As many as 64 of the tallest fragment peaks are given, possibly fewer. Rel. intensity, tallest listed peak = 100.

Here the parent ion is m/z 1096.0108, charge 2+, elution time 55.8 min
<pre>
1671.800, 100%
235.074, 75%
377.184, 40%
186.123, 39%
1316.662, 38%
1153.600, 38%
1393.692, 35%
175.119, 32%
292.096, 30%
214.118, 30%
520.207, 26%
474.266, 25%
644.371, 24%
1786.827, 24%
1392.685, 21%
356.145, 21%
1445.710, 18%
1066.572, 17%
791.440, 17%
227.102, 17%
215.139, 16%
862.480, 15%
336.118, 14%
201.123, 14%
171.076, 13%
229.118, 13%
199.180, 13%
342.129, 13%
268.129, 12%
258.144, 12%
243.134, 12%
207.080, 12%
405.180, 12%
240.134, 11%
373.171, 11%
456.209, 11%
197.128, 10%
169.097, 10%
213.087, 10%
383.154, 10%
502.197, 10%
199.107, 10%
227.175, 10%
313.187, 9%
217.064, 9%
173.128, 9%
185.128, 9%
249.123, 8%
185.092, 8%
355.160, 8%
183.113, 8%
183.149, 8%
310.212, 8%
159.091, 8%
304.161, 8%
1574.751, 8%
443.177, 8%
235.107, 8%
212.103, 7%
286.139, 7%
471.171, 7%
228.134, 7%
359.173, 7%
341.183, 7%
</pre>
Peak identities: 175.119 -> y1, 304.161 -> y2, 474.266 -> y4, 644.371 -> y6, 791.440 -> y7, 862.480 -> y8, 1066.572 -> y10, 1153.600 -> y11, 1316.662 -> y12, 1445.710 -> y13, 1574.751 -> y14, 1671.800 -> y15, 1786.827 -> y16, 235.074 -> b2, 292.096 -> b3, 405.180 -> b4, 520.207 -> b5, 171.076 -> b2-CH4SO, 217.064 -> b2-H2O, 341.183 -> b4-CH4SO, 456.209 -> b5-CH4SO, 502.197 -> b5-H2O, 207.080 -> a2, 377.184 -> a4, 185.092 -> int. DP-CO, 199.107 -> int. PE-CO, 201.123 -> int. ID-CO, 213.087 -> int. DP, 215.139 -> int. LE-CO, 227.102 -> int. PE, 228.134 -> int. GIG, 229.118 -> int. ID, 240.134 -> int. SGI-H2O, 243.134 -> int. LE, 258.144 -> int. SGI, 286.139 -> int. GID, 342.129 -> int. DPE, 356.145 -> int. PEE, 373.171 -> int. SGID, 471.171 -> int. DPEE
Peptide call: M[Oxidation]SGIDPEEYSGFAFGIGLER
Confidence: almost certain
PTMs: oxidation on M1
Protein: Phenylalanine--tRNA ligase alpha subunit (pheS, C7GDE8)
Residues: 299-318
Order taken from the database: M1-S2, G11-F12, G15-I16, G17-L18

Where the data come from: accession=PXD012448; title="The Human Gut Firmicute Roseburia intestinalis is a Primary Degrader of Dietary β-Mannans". The sample comes from Roseburia intestinalis L1-82. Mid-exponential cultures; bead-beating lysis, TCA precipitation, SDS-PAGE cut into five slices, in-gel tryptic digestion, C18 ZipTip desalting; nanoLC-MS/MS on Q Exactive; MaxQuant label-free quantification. Sample details: strain: L1-82; genome: PRJNA30005; medium: YCFA with 0.5% glucose; time: mid-exponential phase. Digestion: trypsin. Tandem mass spectra were obtained on Q Exactive by means of HCD fragmentation.